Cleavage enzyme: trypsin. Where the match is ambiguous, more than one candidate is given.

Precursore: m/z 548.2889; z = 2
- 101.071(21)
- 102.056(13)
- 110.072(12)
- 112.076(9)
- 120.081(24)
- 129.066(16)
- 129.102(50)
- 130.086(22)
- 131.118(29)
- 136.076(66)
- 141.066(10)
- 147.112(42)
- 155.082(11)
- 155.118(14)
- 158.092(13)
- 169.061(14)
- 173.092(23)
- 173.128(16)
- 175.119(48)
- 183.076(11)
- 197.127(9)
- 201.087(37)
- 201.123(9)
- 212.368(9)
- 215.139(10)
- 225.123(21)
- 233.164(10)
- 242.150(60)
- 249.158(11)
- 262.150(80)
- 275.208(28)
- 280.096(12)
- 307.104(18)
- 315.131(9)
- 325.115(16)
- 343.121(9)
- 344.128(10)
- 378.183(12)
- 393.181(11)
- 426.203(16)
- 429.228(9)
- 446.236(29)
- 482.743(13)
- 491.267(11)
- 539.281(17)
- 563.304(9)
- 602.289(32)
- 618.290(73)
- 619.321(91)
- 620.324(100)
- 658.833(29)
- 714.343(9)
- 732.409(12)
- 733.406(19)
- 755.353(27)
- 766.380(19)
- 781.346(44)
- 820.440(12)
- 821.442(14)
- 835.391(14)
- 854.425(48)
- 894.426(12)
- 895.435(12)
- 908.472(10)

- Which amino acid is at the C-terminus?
  Lysine, written K.

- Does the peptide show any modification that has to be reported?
  Yes, report trioxidation on C7.

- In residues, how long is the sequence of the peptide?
  9 residues long.

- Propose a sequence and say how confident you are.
  IQVSELC[+47.9847]KK (confidence 90%)

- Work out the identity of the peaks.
  101.071 [imm Q], 102.056 [imm E], 129.102 [y(1)-H2O], 130.086 [y(1)-NH3], 147.112 [y(1)], 225.123 [b(2)-NH3], 242.150 [b(2)], 275.208 [y(2)], 378.183 [y(6)^2], 393.181 [internal LC[+47.9847]K], 426.203 [y(3)], 482.743 [y(8)-H2O^2], 539.281 [y(4)], 755.353 [y(6)], 854.425 [y(7)]

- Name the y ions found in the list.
  y1, y2, y3, y4, y6 and y7.

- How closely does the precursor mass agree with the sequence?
  Theoretical m/z = 548.2894, thus error = -0.8 ppm.